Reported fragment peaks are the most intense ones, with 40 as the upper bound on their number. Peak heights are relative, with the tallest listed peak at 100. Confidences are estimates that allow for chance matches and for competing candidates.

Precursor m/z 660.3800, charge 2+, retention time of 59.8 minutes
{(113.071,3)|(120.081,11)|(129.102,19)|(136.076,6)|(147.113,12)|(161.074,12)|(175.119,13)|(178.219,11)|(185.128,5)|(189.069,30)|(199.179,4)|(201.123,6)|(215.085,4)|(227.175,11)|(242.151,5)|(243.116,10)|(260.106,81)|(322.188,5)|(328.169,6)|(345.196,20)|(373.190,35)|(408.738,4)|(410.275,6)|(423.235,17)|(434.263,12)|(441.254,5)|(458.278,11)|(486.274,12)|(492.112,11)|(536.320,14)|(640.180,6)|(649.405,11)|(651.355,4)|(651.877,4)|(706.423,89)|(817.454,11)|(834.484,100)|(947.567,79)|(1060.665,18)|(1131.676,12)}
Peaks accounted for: 175.119: y1+ +R, 322.188: y2+ +F, 423.235: y3+ +T, 536.320: y4+ +L, 649.405: y5+ +L, 706.423: y6+ +G, 834.484: y7+ +Q, 947.567: y8+ +L, 189.069: b2+ +GM, 260.106: b3+ +A, 373.190: b4+ +L, 486.274: b5+ +L, 817.454: y7-NH3+, 408.738: y7-H2O++, 161.074: a2+, 345.196: a4+, 458.278: a5+, 185.128: int AL, 199.179: int LL-CO, 227.175: int LL, 242.151: int LQ, 120.081: imm F
Peptide call: GMALLQGLLTFR (confidence 0.99)
Mass error: +1.8 ppm | Share of listed intensity explained: 79% | Backbone bonds with an ion: 10 of 11 | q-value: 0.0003 | Specificity: one end was not made by the enzyme | Stretches of unproven order: G1-M2

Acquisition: The sample: run type: standard; material: synthetic tryptic peptide pool. Data were collected with HCD fragmentation on Orbitrap Fusion ETD. These are synthetic peptides, not a digest.